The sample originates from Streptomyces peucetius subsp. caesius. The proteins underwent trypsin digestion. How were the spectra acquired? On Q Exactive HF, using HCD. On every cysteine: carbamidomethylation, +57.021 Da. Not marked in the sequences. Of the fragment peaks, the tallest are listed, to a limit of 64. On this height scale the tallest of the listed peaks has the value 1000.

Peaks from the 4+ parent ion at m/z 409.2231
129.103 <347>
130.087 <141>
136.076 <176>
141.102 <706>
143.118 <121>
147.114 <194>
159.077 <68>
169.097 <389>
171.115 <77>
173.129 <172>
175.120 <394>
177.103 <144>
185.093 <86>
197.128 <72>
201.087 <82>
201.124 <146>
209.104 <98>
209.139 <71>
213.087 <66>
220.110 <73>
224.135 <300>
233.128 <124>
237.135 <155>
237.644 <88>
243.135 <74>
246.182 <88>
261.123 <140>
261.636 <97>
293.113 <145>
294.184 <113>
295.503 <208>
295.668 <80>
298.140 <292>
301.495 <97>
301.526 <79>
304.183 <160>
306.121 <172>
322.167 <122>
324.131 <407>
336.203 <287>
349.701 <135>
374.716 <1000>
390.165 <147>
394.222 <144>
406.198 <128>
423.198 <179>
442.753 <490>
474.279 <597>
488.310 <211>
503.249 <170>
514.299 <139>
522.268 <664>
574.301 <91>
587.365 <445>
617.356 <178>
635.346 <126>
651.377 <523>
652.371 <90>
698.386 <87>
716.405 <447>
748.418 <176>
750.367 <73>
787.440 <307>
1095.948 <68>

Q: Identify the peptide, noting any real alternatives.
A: VVHADIDPAEIGKNR 0.99

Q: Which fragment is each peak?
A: b5 522.268, y4 474.279, y8++ 442.753, y6 716.405, y5 587.365, int HAD 324.131, y1 175.120, y7 787.440, int PAE 298.140, b3 336.203, y8+++ 295.503, int VHAD 423.198, y7++ 394.222, y6-H2O++ 349.701, b6 635.346, y5++ 294.184, b5++ 261.636, y4++ 237.644, y6-H2O 698.386, b7 750.367

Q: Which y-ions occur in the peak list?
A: y1, y4, y5, y6, y7 and y8.

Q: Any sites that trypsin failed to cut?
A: It contains 1, located after K13.